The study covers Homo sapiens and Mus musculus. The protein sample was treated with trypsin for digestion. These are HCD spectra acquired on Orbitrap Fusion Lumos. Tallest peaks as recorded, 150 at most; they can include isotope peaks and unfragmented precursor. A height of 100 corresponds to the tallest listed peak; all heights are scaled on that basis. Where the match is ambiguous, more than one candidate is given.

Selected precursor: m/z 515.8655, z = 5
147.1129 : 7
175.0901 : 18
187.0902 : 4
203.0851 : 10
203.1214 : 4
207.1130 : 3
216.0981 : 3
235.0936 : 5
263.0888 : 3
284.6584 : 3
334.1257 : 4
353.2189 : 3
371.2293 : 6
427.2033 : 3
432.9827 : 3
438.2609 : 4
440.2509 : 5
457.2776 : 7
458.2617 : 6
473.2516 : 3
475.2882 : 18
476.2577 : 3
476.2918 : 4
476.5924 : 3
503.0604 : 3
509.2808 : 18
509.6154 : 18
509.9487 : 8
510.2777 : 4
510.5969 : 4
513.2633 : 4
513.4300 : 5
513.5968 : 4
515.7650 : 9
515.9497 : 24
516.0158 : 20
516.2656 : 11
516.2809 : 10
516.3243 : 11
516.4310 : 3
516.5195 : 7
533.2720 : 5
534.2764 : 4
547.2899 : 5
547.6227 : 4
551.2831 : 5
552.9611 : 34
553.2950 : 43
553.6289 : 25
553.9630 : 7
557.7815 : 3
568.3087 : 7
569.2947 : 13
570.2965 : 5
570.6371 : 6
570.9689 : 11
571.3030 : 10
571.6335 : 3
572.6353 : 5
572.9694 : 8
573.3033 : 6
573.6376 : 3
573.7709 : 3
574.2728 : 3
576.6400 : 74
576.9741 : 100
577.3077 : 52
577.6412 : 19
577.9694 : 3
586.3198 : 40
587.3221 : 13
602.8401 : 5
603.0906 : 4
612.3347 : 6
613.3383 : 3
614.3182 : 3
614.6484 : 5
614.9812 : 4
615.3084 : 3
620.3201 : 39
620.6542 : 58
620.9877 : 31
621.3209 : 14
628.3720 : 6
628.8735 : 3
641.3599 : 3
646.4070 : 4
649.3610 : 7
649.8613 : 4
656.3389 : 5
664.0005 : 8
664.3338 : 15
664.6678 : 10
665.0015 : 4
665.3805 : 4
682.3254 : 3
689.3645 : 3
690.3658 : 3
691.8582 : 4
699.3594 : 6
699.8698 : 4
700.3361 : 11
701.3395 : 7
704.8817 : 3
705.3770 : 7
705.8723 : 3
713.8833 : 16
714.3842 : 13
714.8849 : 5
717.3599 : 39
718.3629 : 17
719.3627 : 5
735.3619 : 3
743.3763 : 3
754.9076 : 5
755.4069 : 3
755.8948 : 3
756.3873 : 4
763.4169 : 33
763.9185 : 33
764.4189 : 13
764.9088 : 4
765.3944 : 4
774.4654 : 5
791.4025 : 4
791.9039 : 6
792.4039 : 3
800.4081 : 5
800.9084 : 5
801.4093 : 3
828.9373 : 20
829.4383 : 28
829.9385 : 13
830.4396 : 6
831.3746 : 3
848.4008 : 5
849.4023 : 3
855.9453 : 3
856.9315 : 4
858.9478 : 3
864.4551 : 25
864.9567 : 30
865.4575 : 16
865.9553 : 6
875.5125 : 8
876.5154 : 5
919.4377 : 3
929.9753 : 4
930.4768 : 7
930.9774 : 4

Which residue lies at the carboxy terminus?
Lysine, written K.

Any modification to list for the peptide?
No, none to report.

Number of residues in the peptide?
Length: 21 residues.

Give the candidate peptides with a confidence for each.
KLESQMMAMVERHETQVRMLK
Confidence in the match: very high

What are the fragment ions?
147.1129 -> y1 +K; 646.4070 -> y5; 774.4654 -> y6 +Q; 875.5125 -> y7 +T; 438.2609 -> y7++; 649.3610 -> y10++ +RHE; 713.8833 -> y11++ +E; 476.2577 -> y11+++; 763.4169 -> y12++ +V; 509.2808 -> y12+++; 828.9373 -> y13++ +M; 552.9611 -> y13+++; 864.4551 -> y14++ +A; 576.6400 -> y14+++; 929.9753 -> y15++ +M; 620.3201 -> y15+++; 664.0005 -> y16+++ +M; 371.2293 -> b3 +KLE; 458.2617 -> b4 +S; 586.3198 -> b5 +Q; 717.3599 -> b6 +M; 848.4008 -> b7 +M; 919.4377 -> b8 +A; 704.8817 -> y11-H2O++; 754.9076 -> y12-NH3++; 855.9453 -> y14-NH3++; 353.2189 -> b3-H2O; 440.2509 -> b4-H2O; 568.3087 -> b5-H2O; 569.2947 -> b5-NH3; 284.6584 -> b5-H2O++; 700.3361 -> b6-NH3; 831.3746 -> b7-NH3; 689.3645 -> a6; 175.0901 -> internal-MA-CO; 203.0851 -> internal-MA; 216.0981 -> internal-SQ; 235.0936 -> internal-MM-CO; 263.0888 -> internal-MM; 334.1257 -> internal-MMA; 476.5924 -> y11+++ M+1; 509.6154 -> y12+++ M+1; 509.9487 -> y12+++ M+2; 553.2950 -> y13+++ M+1; 553.6289 -> y13+++ M+2; 553.9630 -> y13+++ M+3; 570.2965 -> b5-NH3 M+1; 576.9741 -> y14+++ M+1; 577.3077 -> y14+++ M+2; 577.6412 -> y14+++ M+3; 587.3221 -> b5 M+1; 620.6542 -> y15+++ M+1; 620.9877 -> y15+++ M+2; 621.3209 -> y15+++ M+3; 649.8613 -> y10++ M+1; 664.3338 -> y16+++ M+1; 664.6678 -> y16+++ M+2; 665.0015 -> y16+++ M+3; 701.3395 -> b6-NH3 M+1; 714.3842 -> y11++ M+1; 714.8849 -> y11++ M+2; 718.3629 -> b6 M+1; 719.3627 -> b6 M+2; 755.4069 -> y12-NH3++ M+1; 763.9185 -> y12++ M+1; 764.4189 -> y12++ M+2; 829.4383 -> y13++ M+1; 829.9385 -> y13++ M+2; 830.4396 -> y13++ M+3; 849.4023 -> b7 M+1; 864.9567 -> y14++ M+1; 865.4575 -> y14++ M+2; 865.9553 -> y14++ M+3; 876.5154 -> y7 M+1; 930.4768 -> y15++ M+1; 930.9774 -> y15++ M+2

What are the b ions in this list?
b3, b4, b5, b6, b7 and b8.